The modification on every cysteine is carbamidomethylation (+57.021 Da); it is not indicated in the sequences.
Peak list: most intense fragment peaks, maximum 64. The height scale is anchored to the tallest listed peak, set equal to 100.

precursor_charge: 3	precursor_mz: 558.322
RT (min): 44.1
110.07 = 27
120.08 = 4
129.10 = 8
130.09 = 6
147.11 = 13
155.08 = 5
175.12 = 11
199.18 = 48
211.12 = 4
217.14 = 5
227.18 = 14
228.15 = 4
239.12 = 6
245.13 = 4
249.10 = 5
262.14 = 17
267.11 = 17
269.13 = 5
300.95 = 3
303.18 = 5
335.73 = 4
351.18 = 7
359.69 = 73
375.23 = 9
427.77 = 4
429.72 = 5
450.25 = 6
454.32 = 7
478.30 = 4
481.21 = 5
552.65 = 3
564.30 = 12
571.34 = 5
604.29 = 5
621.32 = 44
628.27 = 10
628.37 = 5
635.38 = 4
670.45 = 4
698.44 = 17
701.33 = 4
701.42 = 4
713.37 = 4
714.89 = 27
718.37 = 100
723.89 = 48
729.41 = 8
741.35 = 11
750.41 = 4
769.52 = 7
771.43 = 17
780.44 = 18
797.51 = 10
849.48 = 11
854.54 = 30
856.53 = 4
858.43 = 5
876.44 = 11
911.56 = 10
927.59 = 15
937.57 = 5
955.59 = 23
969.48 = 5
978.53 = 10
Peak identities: 175.12 = y1; 303.18 = y2; 450.25 = y3; 564.30 = y4; 621.32 = y5; 718.37 = y6; 359.69 = y6²⁺; 876.44 = y8; 723.89 = y13²⁺; 780.44 = y14²⁺; 227.18 = b2; 454.32 = b4; 698.44 = b6; 797.51 = b7; 854.54 = b8; 427.77 = b8²⁺; 955.59 = b9; 478.30 = b9²⁺; 604.29 = y5-NH3; 351.18 = y6-NH3²⁺; 858.43 = y8-H2O; 429.72 = y8-H2O²⁺; 714.89 = y13-H2O²⁺; 771.43 = y14-H2O²⁺; 937.57 = b9-H2O; 199.18 = a2; 670.45 = a6; 769.52 = a7; 927.59 = a9; 552.65 = prec-NH3³⁺; 155.08 = int. PG; 217.14 = int. PF-CO; 228.15 = int. AR; 245.13 = int. PF; 269.13 = int. PGN; 120.08 = F immonium
Sequence: IIARPFVGTPGNFQR
Assignment confidence: 0.99
Formula: C77H121N23O19 | Monoisotopic mass: 1671.9209 Da | Explained intensity: 73% | Bond coverage: 12 of 14 | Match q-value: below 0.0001 | Protein: Phosphopentomutase (deoB, A0A4R9CID2) | Residues: 191-205 | Taxon: Carnobacterium divergens | Measured neutral mass: 1671.944 Da | Order not fixed by the main ion series: A3-R4, P5-F6
Further peaks fit a co-eluting peptide: HEVDFILDK, 2+, precursor 558.30. Ions: 147.11 = y1; 262.14 = y2; 267.11 = b2; 375.23 = y3; 481.21 = b4; 635.38 = y5; 750.41 = y6; 849.48 = y7; 969.48 = b8; 978.53 = y8

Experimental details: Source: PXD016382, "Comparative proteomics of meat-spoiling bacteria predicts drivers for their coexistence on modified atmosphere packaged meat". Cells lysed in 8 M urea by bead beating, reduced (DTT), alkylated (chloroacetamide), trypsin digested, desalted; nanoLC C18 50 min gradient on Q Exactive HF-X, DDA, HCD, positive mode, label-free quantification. Sample details: material: bacterial cells; medium: meat simulation medium; time: exponential growth phase. For digestion, trypsin was used. The fragmentation method was HCD, and the measurements were made on Q Exactive HF-X.